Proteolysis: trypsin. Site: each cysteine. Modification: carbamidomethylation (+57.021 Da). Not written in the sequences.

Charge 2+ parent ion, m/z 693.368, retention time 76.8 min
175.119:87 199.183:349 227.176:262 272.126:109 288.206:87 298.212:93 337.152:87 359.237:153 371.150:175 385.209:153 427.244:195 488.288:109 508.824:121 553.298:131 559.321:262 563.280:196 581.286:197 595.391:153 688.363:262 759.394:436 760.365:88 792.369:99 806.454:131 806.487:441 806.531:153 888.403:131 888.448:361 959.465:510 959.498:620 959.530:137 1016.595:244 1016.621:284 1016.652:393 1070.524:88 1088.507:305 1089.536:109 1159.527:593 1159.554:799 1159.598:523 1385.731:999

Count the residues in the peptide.
It has 13 residues.

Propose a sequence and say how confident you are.
LIAEAEAEAEAIR, probability 0.99

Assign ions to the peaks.
175.119: y1 | 199.183: a2 | 227.176: b2 | 272.126: internal AEA | 288.206: y2 | 298.212: b3 | 359.237: y3 | 385.209: internal IAEA | 488.288: y4 | 559.321: y5 | 688.363: y6 | 759.394: y7 | 888.448: y8 | 959.465: y9 | 1070.524: y10-H2O | 1088.507: y10 | 1159.554: y11 | 1385.731: parent

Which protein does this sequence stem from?
Flotillin (D915_009836, A0A4E0QWI1), residues 308 to 320.

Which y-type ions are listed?
y1, y2, y3, y4, y5, y6, y7, y8, y9, y10 and y11.

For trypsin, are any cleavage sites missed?
No missed sites.